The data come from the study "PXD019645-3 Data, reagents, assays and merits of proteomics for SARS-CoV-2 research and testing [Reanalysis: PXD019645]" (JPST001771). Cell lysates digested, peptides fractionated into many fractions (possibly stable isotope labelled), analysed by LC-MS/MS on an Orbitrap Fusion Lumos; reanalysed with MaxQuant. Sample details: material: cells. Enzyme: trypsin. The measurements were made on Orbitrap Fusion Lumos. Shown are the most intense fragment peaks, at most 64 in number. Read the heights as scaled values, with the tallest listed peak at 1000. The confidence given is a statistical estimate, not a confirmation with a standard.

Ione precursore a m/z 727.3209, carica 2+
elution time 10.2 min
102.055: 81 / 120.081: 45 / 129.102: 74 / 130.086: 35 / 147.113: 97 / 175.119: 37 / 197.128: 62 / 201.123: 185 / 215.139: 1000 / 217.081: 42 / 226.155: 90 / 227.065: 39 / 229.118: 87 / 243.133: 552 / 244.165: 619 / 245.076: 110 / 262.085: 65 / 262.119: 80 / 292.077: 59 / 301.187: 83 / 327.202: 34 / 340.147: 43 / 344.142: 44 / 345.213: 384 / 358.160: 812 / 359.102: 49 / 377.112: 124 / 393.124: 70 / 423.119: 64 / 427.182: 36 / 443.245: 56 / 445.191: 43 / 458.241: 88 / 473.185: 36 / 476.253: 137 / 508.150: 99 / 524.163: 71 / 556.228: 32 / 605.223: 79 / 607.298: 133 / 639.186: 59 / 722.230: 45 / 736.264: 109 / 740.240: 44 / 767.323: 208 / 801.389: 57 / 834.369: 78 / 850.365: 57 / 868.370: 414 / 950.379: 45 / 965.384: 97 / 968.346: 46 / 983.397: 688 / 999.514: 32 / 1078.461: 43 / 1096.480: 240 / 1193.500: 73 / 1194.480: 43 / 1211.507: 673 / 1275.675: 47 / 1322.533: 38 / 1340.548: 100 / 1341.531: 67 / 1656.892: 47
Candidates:
* LEDLDTC[Carbamidomethyl]MMTPK (99%)
Error: -1.8 ppm
Matched intensity: 87%
Backbone bonds with an ion: 11 of 11
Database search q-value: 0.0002
Neutral mass: 1452.627 Da
Order taken from the database: none
Explained peaks: 215.139 a2; 358.160 b3; 983.397 y8; 1211.507 y10; 244.165 y2; 243.133 b2; 868.370 y7; 345.213 y3; 1096.480 y9; 767.323 y6; 201.123 int. DL-CO; 476.253 y4; 607.298 y5; 377.112 int. DTC[Carbamidomethyl]; 245.076 int. ED; 1340.548 y11; 508.150 int. DTC[Carbamidomethyl]M; 147.113 y1; 965.384 y8-H2O; 226.155 y2-H2O; 458.241 y4-H2O; 229.118 int. DL; 102.055 immonium E; 129.102 y1-H2O; 1193.500 y10-H2O; 524.163 int. TC[Carbamidomethyl]MM; 393.124 int. TC[Carbamidomethyl]M; 262.085 int. TC[Carbamidomethyl]; 423.119 int. C[Carbamidomethyl]MM; 292.077 int. C[Carbamidomethyl]M; 850.365 y7-H2O; 359.102 int. DTC[Carbamidomethyl]-H2O; 344.142 int. DLD; 1194.480 y10-NH3; 340.147 b3-H2O; 445.191 int. DLDT; 1078.461 y9-H2O; 217.081 int. DT; 227.065 int. ED-H2O; 1322.533 y11-H2O; 473.185 int. EDLD; 130.086 y1-NH3; 327.202 y3-H2O